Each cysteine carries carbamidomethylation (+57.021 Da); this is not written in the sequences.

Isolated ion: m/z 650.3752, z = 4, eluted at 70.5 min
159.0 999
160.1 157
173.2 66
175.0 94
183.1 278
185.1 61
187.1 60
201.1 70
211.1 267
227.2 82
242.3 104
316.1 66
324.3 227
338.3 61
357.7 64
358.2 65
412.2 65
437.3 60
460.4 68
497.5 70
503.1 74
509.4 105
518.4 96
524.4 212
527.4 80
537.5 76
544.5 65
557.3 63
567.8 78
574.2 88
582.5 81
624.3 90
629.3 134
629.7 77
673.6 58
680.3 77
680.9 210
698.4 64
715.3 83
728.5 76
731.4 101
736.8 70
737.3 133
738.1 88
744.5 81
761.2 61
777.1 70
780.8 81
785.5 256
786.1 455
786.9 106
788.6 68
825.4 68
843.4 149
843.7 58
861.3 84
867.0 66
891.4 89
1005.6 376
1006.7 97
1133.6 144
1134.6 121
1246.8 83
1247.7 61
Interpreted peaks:
y1 +R 175.0
y5 629.3
y6 +D 744.5
y7 +F 891.4
y8 +N 1005.6
y8^2 503.1
y9 +K 1133.6
y10 +L 1246.8
y10^2 624.3
y11^2 +L 680.9
y12^2 +L 737.3
y13^2 +P 785.5
b4 412.2
b7 +DTS 715.3
b7^2 358.2
b8 +Q 843.4
b7-NH3 698.4
b8-H2O 825.4
imm W 159.0
y8 isotope 1006.7
y9 isotope 1134.6
y10 isotope 1247.7
Match: VAKLDTSQWPLLLKNFDKLNVR - 0.99
Molecular formula: C120H196N32O32; Monoisotopic mass: 2597.4693 Da; Precursor error: +0.9 ppm; Share of listed intensity explained: 45%; Cleavages seen: 13 of 21; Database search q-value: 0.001; Order not fixed by the main ion series: V1-L4, D5-S7, K18-V21

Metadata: Organism: Homo sapiens. The study examines which proteins interact with serine-2-phosphorylated RNA polymerase II (Polr2a) after DNA double-strand breaks. U2OS cells were left untreated or treated with neocarzinostatin for 30 minutes or 2 hours. Lysates were immunoprecipitated with an anti-S2P-RNAPII antibody or control IgG and analysed by label-free quantitation. The protease used was trypsin. Instrument used: Orbitrap Fusion Lumos. Fragmentation used: HCD. Fragment m/z values are accurate only to about 0.5.